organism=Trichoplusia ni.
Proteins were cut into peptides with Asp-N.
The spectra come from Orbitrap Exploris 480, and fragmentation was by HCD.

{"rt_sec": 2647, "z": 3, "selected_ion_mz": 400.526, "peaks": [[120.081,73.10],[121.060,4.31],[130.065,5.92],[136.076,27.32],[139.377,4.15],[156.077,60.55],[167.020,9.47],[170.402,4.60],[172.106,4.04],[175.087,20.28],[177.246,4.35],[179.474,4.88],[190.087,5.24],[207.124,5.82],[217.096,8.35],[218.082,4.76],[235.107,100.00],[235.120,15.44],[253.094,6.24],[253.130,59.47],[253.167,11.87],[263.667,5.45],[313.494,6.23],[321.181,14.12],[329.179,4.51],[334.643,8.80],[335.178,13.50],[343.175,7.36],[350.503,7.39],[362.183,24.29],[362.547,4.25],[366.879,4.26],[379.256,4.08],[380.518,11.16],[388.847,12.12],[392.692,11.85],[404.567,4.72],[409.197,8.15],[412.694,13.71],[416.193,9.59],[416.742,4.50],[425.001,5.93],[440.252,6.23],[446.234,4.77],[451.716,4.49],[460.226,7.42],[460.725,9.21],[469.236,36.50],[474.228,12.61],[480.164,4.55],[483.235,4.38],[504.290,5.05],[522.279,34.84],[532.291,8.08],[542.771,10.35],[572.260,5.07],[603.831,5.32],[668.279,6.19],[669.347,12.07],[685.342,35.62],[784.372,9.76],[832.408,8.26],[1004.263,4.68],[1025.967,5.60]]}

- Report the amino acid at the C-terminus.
  H, that is, histidine.

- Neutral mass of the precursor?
  The neutral mass is 1198.556 Da, from (m/z − 1.00728) × 3.

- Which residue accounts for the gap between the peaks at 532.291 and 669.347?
  They sit 137.056 apart, and that matches histidine (H) (residue mass 137.059).

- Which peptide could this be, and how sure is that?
  DFLRHDYPH
ID confidence: very high

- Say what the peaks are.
  156.077,y1
253.130,y2
416.193,y3
668.279,y5
334.643,y5²⁺
412.694,y6²⁺
469.236,y7²⁺
542.771,y8²⁺
362.183,y8³⁺
532.291,b4
669.347,b5
335.178,b5²⁺
784.372,b6
392.692,b6²⁺
235.120,y2-H2O
460.226,y7-H2O²⁺
460.725,y7-NH3²⁺
235.107,a2
504.290,a4
253.094,internal-HD
409.197,internal-RHD
522.279,internal-LRHD
572.260,internal-RHDY
120.081,immonium F
136.076,immonium Y